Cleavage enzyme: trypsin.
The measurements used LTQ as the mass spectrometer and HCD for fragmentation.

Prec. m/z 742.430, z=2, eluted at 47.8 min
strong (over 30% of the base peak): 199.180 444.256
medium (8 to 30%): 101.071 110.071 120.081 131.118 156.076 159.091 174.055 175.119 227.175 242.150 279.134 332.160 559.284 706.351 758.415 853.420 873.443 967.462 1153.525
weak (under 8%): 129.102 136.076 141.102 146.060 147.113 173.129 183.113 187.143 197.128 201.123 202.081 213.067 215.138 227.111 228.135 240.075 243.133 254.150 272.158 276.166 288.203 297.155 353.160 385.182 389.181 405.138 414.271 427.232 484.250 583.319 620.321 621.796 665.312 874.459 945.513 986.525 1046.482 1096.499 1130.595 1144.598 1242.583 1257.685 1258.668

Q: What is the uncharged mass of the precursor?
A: 1482.845 Da, obtained as 2 × (m/z − 1.00728).

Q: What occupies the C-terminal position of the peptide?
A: It is arginine (R).

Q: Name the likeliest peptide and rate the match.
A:
* LIIGTLDGANVEIR (prob. 99%)

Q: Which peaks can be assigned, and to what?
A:
175.119: y1
199.180: a2
227.175: b2
288.203: y2
758.415: y7
873.443: y8
986.525: y9
1144.598: y11
1257.685: y12

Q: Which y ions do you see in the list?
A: y1, y2, y7, y8, y9, y11 and y12.

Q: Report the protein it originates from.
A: Alpha-glucan phosphorylase 2, cytosolic (PHS2, Q9SD76), residues 694 to 707; it is shared, with other genes numbering 2.

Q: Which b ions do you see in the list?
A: b2.